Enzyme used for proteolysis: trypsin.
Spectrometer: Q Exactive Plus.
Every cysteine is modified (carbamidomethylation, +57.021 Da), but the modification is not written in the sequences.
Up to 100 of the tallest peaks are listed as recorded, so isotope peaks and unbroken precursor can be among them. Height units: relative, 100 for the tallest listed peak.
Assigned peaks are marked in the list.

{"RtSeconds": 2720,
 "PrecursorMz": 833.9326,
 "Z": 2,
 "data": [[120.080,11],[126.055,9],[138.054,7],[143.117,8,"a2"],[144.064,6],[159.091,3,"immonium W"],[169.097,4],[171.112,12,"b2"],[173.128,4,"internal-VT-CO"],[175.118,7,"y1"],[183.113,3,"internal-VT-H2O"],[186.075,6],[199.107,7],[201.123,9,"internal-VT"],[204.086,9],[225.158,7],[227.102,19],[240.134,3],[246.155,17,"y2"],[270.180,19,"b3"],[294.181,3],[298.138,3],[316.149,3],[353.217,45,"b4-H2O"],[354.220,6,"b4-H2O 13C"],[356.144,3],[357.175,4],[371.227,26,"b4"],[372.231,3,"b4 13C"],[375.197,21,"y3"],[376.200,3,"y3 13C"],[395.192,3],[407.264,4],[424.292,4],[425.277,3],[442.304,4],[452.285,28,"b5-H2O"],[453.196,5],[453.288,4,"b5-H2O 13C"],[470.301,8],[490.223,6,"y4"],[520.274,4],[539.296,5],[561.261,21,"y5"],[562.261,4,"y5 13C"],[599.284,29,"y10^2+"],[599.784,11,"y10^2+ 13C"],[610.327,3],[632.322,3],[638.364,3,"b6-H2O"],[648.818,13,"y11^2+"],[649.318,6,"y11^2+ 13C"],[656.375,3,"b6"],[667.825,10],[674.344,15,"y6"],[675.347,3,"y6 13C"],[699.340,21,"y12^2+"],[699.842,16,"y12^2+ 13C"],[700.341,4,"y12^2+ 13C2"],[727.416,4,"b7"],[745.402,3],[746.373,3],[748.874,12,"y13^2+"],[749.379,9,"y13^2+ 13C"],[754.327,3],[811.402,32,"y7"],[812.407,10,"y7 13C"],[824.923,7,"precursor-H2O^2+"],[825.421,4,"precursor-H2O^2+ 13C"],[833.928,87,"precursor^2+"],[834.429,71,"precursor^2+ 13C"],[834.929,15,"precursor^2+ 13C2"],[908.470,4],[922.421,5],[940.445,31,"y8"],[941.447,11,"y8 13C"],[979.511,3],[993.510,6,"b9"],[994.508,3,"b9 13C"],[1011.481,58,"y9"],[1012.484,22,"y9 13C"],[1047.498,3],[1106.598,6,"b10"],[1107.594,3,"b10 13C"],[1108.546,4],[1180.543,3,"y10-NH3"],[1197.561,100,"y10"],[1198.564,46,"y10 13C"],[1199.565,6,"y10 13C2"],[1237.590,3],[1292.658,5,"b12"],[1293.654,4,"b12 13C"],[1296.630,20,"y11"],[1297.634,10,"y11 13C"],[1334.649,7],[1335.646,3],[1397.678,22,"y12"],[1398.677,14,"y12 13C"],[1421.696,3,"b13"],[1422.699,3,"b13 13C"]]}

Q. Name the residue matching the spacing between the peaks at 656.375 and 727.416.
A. The observed gap, 71.041, agrees with the residue mass of alanine (A), 71.037.

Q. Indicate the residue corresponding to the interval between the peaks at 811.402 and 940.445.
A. Gap of 129.043 observed, consistent with residue mass 129.043 for glutamate (E).

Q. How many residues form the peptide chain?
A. The peptide has 15 residues.

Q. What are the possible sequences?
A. GLVTVWAEHIADEAR
Confidence: 99%

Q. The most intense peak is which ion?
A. Peak m/z 1197.561 -> y10: the last 10 residues (WAEHIADEAR), charge 1+.

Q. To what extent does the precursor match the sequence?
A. The theoretical m/z is 833.9310, which gives an error of +1.9 ppm.